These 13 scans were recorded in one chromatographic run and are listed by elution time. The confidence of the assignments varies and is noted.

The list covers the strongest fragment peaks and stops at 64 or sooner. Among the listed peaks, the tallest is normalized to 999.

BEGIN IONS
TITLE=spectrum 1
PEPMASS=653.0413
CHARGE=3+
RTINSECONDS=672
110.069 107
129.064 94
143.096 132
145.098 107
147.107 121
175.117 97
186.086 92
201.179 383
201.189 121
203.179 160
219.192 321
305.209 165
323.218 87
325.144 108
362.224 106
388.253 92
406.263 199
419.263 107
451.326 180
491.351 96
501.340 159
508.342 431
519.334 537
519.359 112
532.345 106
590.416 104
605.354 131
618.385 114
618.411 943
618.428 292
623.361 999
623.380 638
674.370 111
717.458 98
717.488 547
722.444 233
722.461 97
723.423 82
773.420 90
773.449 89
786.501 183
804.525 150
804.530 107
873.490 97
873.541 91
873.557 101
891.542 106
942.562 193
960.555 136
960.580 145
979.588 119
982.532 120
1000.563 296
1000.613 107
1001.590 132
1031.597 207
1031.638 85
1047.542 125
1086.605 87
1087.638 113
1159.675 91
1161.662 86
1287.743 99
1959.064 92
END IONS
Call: [iTRAQ8plex]-TIVVSSSAGQVN[Deamidated]GK[iTRAQ8plex] picked at isotope +1
Assignment confidence: very likely, 85%
Order taken from the database: I2-V3, S7-Q10
Annotation:
406.263  b1
451.326  y1
491.351  a2
501.340  b2-H2O
508.342  y2
590.416  a3
618.411  b3
623.361  y3
717.488  b4
722.444  y4
786.501  b5-H2O
804.525  b5
873.541  b6-H2O
891.542  b6
960.555  b7-H2O
1031.597  b8-H2O

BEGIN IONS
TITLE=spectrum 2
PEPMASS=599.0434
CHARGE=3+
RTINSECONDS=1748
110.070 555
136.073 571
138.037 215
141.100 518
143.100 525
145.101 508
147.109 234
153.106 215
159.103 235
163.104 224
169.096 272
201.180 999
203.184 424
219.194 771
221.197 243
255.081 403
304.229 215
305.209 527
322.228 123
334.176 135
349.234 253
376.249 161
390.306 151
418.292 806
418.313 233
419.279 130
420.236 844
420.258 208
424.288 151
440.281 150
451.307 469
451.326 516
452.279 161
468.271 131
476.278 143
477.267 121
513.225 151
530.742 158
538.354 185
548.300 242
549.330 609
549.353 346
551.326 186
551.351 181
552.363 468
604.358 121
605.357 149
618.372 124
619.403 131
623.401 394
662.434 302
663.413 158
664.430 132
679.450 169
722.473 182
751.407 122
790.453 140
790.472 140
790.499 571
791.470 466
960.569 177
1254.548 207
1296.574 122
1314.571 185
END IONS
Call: [iTRAQ8plex]-LMLQPALVATK[iTRAQ8plex] picked at isotope +2
Assignment confidence: very likely, 90%
Other candidates: [iTRAQ8plex]-LMLQ[Deamidated]PALVATK[iTRAQ8plex] picked at isotope +1 [long shot, 5%]
A deamidated peptide is hard to tell from a heavier isotope of the unmodified one.
Order taken from the database: P5-L7
Annotation (first sequence):
305.209  tag ion
390.306  a1
418.292  b1
451.326  y1
549.330  b2
552.363  y2
623.401  y3
662.434  b3
722.473  y4
790.472  b4
791.470  b4 M+1

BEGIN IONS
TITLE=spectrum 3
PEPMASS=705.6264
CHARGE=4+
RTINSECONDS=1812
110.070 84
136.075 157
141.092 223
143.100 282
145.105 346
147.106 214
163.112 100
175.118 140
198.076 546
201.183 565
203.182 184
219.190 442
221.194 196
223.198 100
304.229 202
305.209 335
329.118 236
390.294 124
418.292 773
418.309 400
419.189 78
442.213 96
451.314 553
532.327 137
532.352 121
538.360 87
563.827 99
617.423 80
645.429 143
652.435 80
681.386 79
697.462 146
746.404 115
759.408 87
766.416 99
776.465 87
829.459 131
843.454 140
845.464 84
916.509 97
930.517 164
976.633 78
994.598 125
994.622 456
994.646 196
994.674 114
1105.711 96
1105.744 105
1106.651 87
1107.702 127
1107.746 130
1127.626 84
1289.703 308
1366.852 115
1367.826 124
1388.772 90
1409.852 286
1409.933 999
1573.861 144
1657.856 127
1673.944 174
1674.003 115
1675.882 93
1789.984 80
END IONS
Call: [iTRAQ8plex]-MK[iTRAQ8plex]EEYVEGTLVSPTIIEDR picked at isotope +2
Assignment confidence: very likely, 90%
Order taken from the database: M1-E4, G8-T9, L10-S12, T14-I16, E17-D18
Annotation:
136.075  immonium Y
175.118  y1
419.189  y3
563.827  b4++
746.404  y6
759.408  b7++
843.454  y7
1289.703  b5
1388.772  b6
1657.856  b9-H2O
1675.882  b9

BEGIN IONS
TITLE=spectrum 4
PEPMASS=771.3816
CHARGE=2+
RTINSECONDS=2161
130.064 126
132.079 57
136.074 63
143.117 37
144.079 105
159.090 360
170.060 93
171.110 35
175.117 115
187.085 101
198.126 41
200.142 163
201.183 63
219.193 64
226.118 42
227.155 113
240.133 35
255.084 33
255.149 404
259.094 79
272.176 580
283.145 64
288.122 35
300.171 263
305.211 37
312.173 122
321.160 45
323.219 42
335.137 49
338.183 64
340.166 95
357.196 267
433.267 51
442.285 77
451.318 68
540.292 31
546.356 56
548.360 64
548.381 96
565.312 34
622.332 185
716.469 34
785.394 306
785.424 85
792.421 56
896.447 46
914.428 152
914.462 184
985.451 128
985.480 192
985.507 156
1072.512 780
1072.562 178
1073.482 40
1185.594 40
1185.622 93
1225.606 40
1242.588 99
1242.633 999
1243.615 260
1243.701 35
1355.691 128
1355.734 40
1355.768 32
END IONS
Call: WLGLSAEYGNLYR
Assignment confidence: near certain, 99%
Error: -12.2 ppm
Order taken from the database: N10-L11
Annotation:
136.074  immonium Y
159.090  immonium W
175.117  y1
272.176  a2
288.122  internal SAE
300.171  b2
321.160  y2-NH3
335.137  internal YGN
338.183  y2
357.196  b3
565.312  y4
622.332  y5
785.394  y6
914.428  y7
985.480  y8
1072.512  y9
1185.594  y10
1225.606  y11-NH3
1242.633  y11
1355.691  y12

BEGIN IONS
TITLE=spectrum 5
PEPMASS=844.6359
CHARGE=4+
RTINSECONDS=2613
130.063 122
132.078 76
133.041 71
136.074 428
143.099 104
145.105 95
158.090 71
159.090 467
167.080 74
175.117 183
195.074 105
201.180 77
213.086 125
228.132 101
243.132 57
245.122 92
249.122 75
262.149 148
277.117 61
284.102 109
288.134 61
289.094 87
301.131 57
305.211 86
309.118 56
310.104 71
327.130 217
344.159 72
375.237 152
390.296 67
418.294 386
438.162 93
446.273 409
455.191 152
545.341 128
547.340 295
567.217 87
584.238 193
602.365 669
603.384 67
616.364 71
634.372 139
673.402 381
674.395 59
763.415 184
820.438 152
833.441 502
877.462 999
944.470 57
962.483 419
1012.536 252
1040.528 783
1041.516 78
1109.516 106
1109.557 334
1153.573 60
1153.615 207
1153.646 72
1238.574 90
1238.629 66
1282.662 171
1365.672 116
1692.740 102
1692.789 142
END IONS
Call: [iTRAQ8plex]-IESEGGYIETWNPN[Deamidated]NQEFQ[Deamidated]C[Carbamidomethyl]AGVALSR
Assignment confidence: long shot, 30%
Other candidates: [iTRAQ8plex]-IESEGGYIETWNPNN[Deamidated]QEFQ[Deamidated]C[Carbamidomethyl]AGVALSR [long shot, 30%]; [iTRAQ8plex]-IESEGGYIETWNPNNQ[Deamidated]EFQ[Deamidated]C[Carbamidomethyl]AGVALSR [long shot, 10%]; [iTRAQ8plex]-IESEGGYIETWNPNNQEFQ[Deamidated]C[Carbamidomethyl]AGVALSR picked at isotope +1 [long shot, 10%]
Annotation (first sequence):
136.074  immonium Y
158.090  y1-NH3
159.090  immonium W
175.117  y1
213.086  internal PN[Deamidated]
245.122  y2-NH3
262.149  y2
288.134  internal TW
301.131  internal WN
305.211  tag ion
327.130  internal NPN[Deamidated]
375.237  y3
390.296  a1
418.294  b1
446.273  y4
455.191  internal PN[Deamidated]NQ
545.341  y5
547.340  b2
602.365  y6
616.364  b3-H2O
634.372  b3
673.402  y7
763.415  b4
820.438  b5
833.441  y8
877.462  b6
944.470  y9-H2O
962.483  y9
1012.536  a7
1040.528  b7
1109.557  y10
1153.615  b8
1238.574  y11
1282.662  b9
1365.672  b10-H2O
1692.789  y15

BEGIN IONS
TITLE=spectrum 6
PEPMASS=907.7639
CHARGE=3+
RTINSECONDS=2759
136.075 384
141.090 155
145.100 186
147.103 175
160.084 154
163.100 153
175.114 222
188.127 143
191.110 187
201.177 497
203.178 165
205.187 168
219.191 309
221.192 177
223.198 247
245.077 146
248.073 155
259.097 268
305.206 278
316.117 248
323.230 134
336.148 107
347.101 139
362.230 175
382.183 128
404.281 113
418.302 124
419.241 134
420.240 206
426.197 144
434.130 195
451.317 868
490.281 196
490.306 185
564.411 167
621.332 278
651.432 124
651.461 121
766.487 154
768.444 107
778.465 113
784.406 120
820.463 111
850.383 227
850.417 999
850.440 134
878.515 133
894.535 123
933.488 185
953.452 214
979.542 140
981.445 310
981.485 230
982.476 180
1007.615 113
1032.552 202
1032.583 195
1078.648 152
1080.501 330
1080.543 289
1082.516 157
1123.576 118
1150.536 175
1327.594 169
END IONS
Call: [iTRAQ8plex]-GGAMNDMVSC[Carbamidomethyl]ADEAIQDSIK[iTRAQ8plex] picked at isotope +1
Assignment confidence: near certain, 99%
Order taken from the database: G2-M4, N5-D6, S9-C10, A11-E13, Q16-D17
Annotation:
316.117  internal ADE
347.101  internal C[Carbamidomethyl]AD
362.230  b1
451.317  y1
564.411  y2
621.332  b4
651.432  y3
850.417  b6
894.535  y5
953.452  a7
981.445  b7
1007.615  y6
1078.648  y7
1080.501  b8
1150.536  b9-NH3
1327.594  b10

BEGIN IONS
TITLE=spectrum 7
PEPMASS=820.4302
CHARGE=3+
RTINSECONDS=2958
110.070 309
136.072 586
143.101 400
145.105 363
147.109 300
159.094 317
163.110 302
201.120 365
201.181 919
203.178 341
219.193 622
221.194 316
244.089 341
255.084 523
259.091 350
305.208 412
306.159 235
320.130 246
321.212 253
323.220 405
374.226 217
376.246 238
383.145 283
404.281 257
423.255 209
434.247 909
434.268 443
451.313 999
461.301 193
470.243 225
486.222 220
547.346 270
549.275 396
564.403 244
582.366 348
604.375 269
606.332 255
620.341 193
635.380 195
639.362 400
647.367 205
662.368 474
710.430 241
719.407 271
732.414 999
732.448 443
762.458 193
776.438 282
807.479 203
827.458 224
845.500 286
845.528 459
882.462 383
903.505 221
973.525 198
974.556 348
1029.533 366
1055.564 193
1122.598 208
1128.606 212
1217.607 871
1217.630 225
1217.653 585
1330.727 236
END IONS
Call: [iTRAQ8plex]-ELGQLEQDIVFGDAGMK[iTRAQ8plex] picked at isotope +1
Assignment confidence: near certain, 99%
Order taken from the database: G3-Q4, Q7-D8, G12-D13, A14-G15
Annotation:
434.247  b1
451.313  y1
486.222  internal LEQD
547.346  b2
582.366  y2
710.430  y4
732.414  b4
845.500  b5
882.462  y6
974.556  b6
1029.533  y7
1128.606  y8
1217.630  b8
1330.727  b9

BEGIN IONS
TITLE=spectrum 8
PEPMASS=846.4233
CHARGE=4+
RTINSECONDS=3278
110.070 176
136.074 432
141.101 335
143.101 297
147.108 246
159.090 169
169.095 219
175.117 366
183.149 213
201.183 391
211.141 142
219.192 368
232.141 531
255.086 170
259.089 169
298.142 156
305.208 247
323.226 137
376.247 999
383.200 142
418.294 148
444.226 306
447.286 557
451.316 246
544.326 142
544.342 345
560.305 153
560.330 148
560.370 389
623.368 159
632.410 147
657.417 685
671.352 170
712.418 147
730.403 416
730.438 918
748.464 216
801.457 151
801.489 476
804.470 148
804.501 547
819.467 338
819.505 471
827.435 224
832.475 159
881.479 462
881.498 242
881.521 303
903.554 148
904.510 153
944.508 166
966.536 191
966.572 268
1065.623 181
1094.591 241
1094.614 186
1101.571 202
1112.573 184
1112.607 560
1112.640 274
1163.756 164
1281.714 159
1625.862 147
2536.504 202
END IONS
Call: [iTRAQ8plex]-APAIFVFGDSNSDTGGLASGLGYPINLPN[Deamidated]GR
Assignment confidence: very likely, 90%
Error: -15.0 ppm
Order taken from the database: P2-A3, F7-L21, G22-Y23, P24-I25, N26-L27, P28-N29
Annotation:
136.074  immonium Y
175.117  y1
232.141  y2
376.247  b1
444.226  y4
544.342  b3
657.417  b4
671.352  y6
804.501  b5
881.479  y8
903.554  b6
1101.571  y10

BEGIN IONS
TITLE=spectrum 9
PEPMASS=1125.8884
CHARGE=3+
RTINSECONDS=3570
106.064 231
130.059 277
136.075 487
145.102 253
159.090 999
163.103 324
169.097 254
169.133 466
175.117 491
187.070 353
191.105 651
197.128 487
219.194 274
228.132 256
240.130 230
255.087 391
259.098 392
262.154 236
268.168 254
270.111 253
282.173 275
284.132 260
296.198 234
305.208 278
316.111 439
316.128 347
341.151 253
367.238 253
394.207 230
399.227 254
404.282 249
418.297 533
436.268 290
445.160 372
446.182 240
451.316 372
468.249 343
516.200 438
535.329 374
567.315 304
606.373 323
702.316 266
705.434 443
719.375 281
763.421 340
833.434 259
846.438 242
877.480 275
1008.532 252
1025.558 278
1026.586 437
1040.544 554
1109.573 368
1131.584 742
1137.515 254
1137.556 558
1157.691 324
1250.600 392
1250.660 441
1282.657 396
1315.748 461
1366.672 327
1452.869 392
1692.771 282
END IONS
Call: [iTRAQ8plex]-MVAVDSDDLWYAYNLIAPGDSVMAVTVR
Assignment confidence: toss-up, 60%
Annotation:
136.075  immonium Y
159.090  immonium W
175.117  y1
270.111  internal PGD
535.329  b2
606.373  b3
705.434  b4
763.421  y15-NH3++
1131.584  y11
1137.556  b8
1250.600  b9

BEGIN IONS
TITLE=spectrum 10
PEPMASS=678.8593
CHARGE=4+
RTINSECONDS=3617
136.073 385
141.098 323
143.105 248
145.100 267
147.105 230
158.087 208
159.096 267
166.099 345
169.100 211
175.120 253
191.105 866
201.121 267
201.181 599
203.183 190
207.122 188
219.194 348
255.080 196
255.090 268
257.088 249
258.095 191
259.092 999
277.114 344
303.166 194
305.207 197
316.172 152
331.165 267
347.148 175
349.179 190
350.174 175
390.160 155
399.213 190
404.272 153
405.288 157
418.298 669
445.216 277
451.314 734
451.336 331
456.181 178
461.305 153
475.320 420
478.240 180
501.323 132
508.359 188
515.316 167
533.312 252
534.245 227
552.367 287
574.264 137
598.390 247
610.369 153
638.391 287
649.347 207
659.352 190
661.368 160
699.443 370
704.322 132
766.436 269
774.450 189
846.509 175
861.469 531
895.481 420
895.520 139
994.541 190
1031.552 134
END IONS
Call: [iTRAQ8plex]-IGYQEVIPAFEEAVSGMALGGIR picked at isotope +1
Assignment confidence: very likely, 85%
Order taken from the database: I7-E12, A13-V14, S15-I22
Annotation:
136.073  immonium Y
175.120  y1
316.172  internal MAL
418.298  b1
475.320  b2
638.391  b3
766.436  b4
861.469  y9
895.481  b5
994.541  b6
1031.552  y11

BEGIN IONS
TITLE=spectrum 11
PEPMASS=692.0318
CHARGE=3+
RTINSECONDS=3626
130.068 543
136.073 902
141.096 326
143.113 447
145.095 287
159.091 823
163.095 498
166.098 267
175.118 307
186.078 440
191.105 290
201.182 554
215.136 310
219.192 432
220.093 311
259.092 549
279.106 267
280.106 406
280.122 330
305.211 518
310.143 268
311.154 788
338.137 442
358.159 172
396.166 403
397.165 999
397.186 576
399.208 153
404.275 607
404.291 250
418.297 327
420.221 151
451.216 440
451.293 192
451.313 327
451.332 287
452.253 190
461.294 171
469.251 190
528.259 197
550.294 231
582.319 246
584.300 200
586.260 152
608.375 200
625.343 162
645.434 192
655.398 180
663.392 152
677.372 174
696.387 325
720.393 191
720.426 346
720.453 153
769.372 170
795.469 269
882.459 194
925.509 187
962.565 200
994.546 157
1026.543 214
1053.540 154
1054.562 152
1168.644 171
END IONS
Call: [iTRAQ8plex]-M[Oxidation]MWLIDELGIEVFR picked at isotope +2
Assignment confidence: toss-up, 40%
Annotation:
159.091  immonium W
175.118  y1
452.253  b1
550.294  y4
663.392  y5
720.393  y6
769.372  b3
882.459  b4

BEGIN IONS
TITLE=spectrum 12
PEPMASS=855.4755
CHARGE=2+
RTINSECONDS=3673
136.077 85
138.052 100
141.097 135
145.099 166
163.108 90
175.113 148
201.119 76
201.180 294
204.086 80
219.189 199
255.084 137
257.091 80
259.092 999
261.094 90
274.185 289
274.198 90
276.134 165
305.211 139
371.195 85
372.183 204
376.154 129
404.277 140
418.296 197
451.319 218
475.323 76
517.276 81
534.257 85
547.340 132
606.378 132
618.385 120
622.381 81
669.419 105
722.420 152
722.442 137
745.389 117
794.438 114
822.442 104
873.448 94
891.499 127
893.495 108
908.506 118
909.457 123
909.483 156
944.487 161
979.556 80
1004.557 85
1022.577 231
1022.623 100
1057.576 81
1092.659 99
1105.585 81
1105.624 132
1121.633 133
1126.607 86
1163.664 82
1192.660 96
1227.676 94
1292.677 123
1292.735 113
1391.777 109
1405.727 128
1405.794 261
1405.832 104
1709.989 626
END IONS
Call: [iTRAQ8plex]-LEALAADLYALSR
Assignment confidence: toss-up, 45%
Annotation:
136.077  immonium Y
305.211  tag ion
418.296  b1
547.340  b2
618.385  b3
722.420  y6
1163.664  y11
1292.677  y12

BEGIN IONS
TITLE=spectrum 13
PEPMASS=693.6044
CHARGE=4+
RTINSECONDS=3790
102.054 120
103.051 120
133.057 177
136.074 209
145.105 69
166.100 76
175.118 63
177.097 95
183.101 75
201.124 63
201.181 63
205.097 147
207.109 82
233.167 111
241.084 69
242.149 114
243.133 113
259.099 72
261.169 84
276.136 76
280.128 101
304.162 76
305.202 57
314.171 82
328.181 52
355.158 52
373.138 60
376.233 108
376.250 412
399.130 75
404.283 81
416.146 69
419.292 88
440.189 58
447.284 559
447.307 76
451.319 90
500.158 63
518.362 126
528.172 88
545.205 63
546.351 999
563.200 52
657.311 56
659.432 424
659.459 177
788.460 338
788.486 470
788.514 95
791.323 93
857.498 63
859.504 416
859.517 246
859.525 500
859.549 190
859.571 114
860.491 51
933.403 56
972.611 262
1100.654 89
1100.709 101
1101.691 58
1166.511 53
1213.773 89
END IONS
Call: [iTRAQ8plex]-AAVIEALQLFN[Deamidated]GNEEQAAGFLFGG
Assignment confidence: toss-up, 55%
Other candidates: [iTRAQ8plex]-AAVIEALQLFNGNEEQAAGFLFGG picked at isotope +1 [long shot, 20%]; [iTRAQ8plex]-AAVIEALQLFNGN[Deamidated]EEQAAGFLFGG [long shot, 10%]
A deamidated peptide is hard to tell from a heavier isotope of the unmodified one.
Annotation (first sequence):
102.054  immonium E
205.097  internal GF
242.149  internal LQ
243.133  internal IE
280.128  y3
314.171  internal IEA
376.250  b1
419.292  a2
447.284  b2
518.362  a3
546.351  b3
659.432  b4
788.486  b5
859.517  b6
972.611  b7
1100.654  b8

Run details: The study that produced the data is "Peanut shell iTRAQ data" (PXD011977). The sample originates from Arachis hypogaea. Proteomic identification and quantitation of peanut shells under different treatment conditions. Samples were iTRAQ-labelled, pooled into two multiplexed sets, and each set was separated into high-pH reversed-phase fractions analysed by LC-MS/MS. Conditions of this sample: run type: fraction series; material: shell; extract: high-pH reversed-phase peptide fraction; itraq channels: mixed treatment conditions. For digestion, trypsin was used. The instrument in this experiment was TripleTOF 5600.